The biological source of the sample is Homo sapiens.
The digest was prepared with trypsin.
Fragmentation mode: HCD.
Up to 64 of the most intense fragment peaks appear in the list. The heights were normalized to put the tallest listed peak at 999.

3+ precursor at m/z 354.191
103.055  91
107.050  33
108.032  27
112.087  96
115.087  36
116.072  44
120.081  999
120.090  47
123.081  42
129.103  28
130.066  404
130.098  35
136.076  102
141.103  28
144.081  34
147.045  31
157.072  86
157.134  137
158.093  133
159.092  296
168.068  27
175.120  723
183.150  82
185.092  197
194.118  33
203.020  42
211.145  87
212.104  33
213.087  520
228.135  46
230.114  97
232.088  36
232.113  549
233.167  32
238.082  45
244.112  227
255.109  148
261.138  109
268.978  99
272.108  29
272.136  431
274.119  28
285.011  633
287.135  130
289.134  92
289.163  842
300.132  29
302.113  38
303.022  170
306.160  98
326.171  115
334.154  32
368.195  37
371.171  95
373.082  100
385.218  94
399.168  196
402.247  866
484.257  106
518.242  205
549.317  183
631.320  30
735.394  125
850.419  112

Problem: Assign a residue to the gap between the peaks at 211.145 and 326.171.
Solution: The interval measures 115.026 and matches aspartate (D), residue mass 115.027.

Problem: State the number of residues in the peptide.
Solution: 8 amino acid residues.

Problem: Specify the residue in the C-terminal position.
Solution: R, arginine.

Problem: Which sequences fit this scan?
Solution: {"IPDWFLNR": 0.99}

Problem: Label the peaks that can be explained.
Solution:
* 175.120 = y1
* 289.163 = y2
* 402.247 = y3
* 549.317 = y4
* 735.394 = y5
* 850.419 = y6
* 211.145 = b2
* 326.171 = b3
* 158.093 = y1-NH3
* 272.136 = y2-NH3
* 385.218 = y3-NH3
* 183.150 = a2
* 185.092 = int. PD-CO
* 213.087 = int. PD
* 228.135 = int. LN
* 274.119 = int. DW-CO
* 302.113 = int. DW
* 306.160 = int. WF-CO
* 334.154 = int. WF
* 399.168 = int. PDW
* 112.087 = Imm-R-NH3
* 120.081 = Imm-F
* 159.092 = Imm-W